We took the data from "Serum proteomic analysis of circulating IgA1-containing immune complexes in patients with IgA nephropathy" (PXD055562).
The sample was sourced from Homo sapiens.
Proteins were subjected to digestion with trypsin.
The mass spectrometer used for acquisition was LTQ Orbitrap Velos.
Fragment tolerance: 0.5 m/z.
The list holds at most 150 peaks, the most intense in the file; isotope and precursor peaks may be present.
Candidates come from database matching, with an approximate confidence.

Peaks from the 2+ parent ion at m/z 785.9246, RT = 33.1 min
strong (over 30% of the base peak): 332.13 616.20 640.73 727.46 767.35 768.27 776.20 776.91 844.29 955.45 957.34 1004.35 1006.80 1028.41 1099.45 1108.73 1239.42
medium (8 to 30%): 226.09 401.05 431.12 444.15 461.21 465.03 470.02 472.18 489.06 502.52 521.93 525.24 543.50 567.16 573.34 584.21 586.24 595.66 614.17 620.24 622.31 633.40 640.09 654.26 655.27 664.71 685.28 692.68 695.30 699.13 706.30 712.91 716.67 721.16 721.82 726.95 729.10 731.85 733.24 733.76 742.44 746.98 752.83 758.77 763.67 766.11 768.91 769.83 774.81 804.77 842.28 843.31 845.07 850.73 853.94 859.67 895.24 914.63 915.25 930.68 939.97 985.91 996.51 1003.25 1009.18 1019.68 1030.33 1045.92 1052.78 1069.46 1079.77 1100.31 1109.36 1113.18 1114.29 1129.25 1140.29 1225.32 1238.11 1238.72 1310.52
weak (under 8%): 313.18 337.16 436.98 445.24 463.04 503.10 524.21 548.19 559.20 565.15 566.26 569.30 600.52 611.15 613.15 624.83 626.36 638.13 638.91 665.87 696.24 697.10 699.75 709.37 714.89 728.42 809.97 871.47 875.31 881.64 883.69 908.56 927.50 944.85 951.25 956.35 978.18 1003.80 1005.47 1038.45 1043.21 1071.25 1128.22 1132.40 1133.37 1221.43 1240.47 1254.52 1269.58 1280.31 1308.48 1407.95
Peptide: VSDGIAALDLNAVANK (prob. 0.99)
PTMs: none; Precursor mass error: -1.0 ppm; Intensity explained: 36%; Protein: Apolipoprotein B-100 (APOB, P04114); Taxon: Homo sapiens; Precursor neutral mass: 1569.835 Da; Specificity: one end was not made by the enzyme
Marked peaks: 332.13 y3, 431.12 y4, 616.20 y6, 729.10 y7, 844.29 y8, 957.34 y9, 1028.41 y10, 1099.45 y11, 1269.58 y13, 692.68 y14++, 472.18 b5, 614.17 b7, 842.28 b9, 955.45 b10, 1069.46 b11, 1140.29 b12, 1239.42 b13, 1310.52 b14, 525.24 b6-H2O, 709.37 b8-H2O, 1221.43 b13-H2O, 444.15 a5, 586.24 a7, 727.46 b8 or y15-H2O++, 776.91 precursor-H2O++, 843.31 b9 isotope, 956.35 b10 isotope, 1100.31 y11 isotope, 1240.47 b13 isotope